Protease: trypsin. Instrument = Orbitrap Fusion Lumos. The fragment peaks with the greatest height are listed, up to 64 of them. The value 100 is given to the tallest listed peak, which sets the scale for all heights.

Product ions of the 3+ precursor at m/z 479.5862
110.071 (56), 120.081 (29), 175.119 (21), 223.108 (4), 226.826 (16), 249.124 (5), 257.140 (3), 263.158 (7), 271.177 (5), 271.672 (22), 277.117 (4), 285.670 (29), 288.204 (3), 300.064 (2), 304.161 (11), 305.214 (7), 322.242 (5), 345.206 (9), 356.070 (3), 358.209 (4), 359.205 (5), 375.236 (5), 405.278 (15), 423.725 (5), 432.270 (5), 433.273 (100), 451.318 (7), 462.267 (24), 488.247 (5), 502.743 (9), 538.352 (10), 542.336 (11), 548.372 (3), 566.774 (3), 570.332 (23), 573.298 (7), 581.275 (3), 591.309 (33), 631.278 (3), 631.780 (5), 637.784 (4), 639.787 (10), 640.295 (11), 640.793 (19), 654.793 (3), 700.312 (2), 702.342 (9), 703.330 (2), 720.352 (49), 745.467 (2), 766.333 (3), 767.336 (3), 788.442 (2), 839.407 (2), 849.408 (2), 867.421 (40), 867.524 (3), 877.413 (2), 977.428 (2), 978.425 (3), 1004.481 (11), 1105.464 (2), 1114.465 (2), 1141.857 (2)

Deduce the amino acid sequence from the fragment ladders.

A precursor at m/z 479.5862 with charge 3+ means a neutral mass of 1435.737 Da.

y ladder, starting at 19.018 for water plus a proton, read from the C-terminus:
y1 175.119: +156.101 = R
y2 288.204: +113.085 = L/I
y3 375.236: +87.032 = S
y4 462.267: +87.031 = S
y5 591.309: +129.042 = E
y6 720.352: +129.043 = E
y7 867.421: +147.069 = F
y8 1004.481: +137.060 = H
From: last y ion; to: whole peptide (MH+); difference: 432.26 = Q with the terminal +304.21

The b-ion series, read from the N-terminus, with a start of 1.007 (one proton):
b1 433.273: +432.266 = Q with the terminal +304.21
b2 570.332: +137.059 = H

So the match is (+304.21)-QHFEESSLR, and its mass works out to 1435.738 Da. Note that the steps do not separate L from I.

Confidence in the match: 99%
Identified fragments:
mz,ion
175.119,y1
288.204,y2
375.236,y3
462.267,y4
591.309,y5
720.352,y6
867.421,y7
1004.481,y8
502.743,y8++
433.273,b1
570.332,b2
285.670,b2++
359.205,b3++
423.725,b4++
488.247,b5++
271.177,y2-NH3
358.209,y3-NH3
573.298,y5-H2O
702.342,y6-H2O
703.330,y6-NH3
849.408,y7-H2O
405.278,a1
542.336,a2
249.124,int(FE-CO)
277.117,int(FE)
110.071,imm(H)
120.081,imm(F)
305.214,tag ion